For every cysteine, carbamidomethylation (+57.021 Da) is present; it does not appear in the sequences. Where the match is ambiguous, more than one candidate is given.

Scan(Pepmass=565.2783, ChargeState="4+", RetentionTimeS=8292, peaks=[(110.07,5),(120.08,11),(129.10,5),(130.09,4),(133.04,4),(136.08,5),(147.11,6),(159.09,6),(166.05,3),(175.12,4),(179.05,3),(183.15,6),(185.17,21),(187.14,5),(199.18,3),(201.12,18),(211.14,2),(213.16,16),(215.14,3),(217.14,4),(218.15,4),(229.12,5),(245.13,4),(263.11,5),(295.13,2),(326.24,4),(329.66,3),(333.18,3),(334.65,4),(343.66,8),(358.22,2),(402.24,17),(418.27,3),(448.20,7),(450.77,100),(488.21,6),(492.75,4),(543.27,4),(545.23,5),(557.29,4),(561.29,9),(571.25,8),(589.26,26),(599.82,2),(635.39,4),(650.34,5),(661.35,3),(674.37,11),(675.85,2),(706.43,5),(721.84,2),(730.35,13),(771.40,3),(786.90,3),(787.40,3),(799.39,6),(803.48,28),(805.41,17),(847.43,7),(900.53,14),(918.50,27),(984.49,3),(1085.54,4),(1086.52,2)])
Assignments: y1 +K 147.11, y2 +A 218.15, y4 +SL 418.27, y6 +QD 661.35, y7 +W 847.43, y8 +H 984.49, y8(2+) 492.75, y9 +T 1085.54, y9(2+) 543.27, y10(2+) +I 599.82, y11(2+) +T 650.34, y12(2+) +C 730.35, y13(2+) +L 786.90, y14(3+) +P 557.29, b4 488.21, b5 +T 589.26, b5(2+) 295.13, b6(2+) +P 343.66, b7 +L 799.39, y1-18 129.10, y1-17 130.09, y2-17 201.12, y12-17(2+) 721.84, b5-18 571.25, b6-18(2+) 334.65, a7 771.40, imm H 110.07, imm C(cam) 133.04, imm W 159.09, y13(2+) M+1 787.40
Peptide: SRDETPLCTITHWQDSLAK
How sure: 99%
PTMs: only the fixed ones
Molecular formula: C96H152N28O33S
Intensity explained: 33%
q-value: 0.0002
Source protein: AT-rich interaction domain 1B (ARID1B, A0A8V0XLF1)
Residues: 1994-2012
Precursor neutral mass: 2257.084 Da

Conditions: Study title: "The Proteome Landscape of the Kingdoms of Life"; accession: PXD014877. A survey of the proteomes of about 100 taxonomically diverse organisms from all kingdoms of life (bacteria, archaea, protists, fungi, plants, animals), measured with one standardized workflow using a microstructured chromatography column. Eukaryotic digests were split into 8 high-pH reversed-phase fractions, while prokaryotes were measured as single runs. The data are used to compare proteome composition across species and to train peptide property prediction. The sample: organism: Gallus gallus; fraction: high-pH fraction 7. The protease used was trypsin. Instrument: Q Exactive; fragmentation: HCD.